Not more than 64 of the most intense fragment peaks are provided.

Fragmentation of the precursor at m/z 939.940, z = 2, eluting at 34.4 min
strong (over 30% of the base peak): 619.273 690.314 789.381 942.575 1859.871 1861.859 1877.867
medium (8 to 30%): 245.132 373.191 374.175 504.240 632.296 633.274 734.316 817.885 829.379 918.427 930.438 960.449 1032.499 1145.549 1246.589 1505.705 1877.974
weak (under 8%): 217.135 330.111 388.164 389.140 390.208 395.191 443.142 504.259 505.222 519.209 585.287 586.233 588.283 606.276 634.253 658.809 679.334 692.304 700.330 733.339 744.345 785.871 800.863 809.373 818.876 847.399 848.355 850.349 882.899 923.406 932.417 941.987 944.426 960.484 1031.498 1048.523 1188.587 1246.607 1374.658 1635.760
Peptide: MIQ[Deamidated]MQTNLEVADNSGAR (prob. 0.90); alternatively MIQMQTNLEVADNSGAR via the M+1 peak (prob. 0.05)
Either deamidation, or the instrument picked a heavier isotope.
Mods: deamidation on Q3; Formula: C75H127N23O29S2; Theoretical neutral mass: 1877.8611 Da; Explained intensity: 37%; Source protein: Large ribosomal subunit protein uL14 (rplN, B8H4E4); Species: Caulobacter vibrioides; Measured neutral mass: 1877.865 Da; Residues whose order the peaks leave open: M1-I2, S14-R17
Matched peaks (best match): 217.135 = a2 | 245.132 = b2 | 374.175 = b3 | 390.208 = y4 | 395.191 = y8²⁺ | 504.259 = y5 | 505.222 = b4 | 619.273 = y6 | 633.274 = b5 | 679.334 = y13-NH3²⁺ | 690.314 = y7 | 734.316 = b6 | 744.345 = y14-H2O²⁺ | 789.381 = y8 | 809.373 = y15-NH3²⁺ | 817.885 = y15²⁺ | 848.355 = b7 | 918.427 = y9 | 944.426 = b8-NH3 | 1031.498 = y10 | 1145.549 = y11 | 1246.607 = y12 | 1374.658 = y13 | 1505.705 = y14

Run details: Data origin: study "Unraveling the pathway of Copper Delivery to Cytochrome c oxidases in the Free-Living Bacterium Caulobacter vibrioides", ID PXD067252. Sample from Caulobacter vibrioides NA1000. Sample details: strain: NA1000; material: whole cells. Enzyme used for proteolysis: trypsin. Instrument used: timsTOF Pro.